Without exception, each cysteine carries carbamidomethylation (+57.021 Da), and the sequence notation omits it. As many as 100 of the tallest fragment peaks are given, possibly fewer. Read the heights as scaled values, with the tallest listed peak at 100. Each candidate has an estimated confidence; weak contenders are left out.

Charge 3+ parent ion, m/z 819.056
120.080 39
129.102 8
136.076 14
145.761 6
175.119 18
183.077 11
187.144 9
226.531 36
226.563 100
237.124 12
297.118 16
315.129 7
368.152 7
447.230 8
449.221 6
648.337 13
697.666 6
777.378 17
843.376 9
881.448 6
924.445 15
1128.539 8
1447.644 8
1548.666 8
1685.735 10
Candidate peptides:
  EANASAIIHTGDFGFFEASSLDR: probable, 90%
Modified residues: none; Theoretical neutral mass: 2454.1452 Da; Intensity explained: 50%; Order not shown by the fragments: E1-N3, A4-I8, G11-F13, G14-F15, A18-D22
Matched peaks:
175.119 y1
648.337 y6
777.378 y7
924.445 y8
1128.539 y10
1447.644 y13
1548.666 y14
1685.735 y15
843.376 y15(2+)
315.129 b3
237.124 y4-17(2+)
183.077 b2-18
297.118 b3-18
368.152 b4-18
120.080 imm(F)

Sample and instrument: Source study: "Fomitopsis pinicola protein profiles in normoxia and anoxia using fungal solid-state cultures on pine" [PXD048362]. Sampled organism(s): Fomitopsis pinicola. Enzymatic digestion was performed using trypsin. Run on Orbitrap Exploris 480.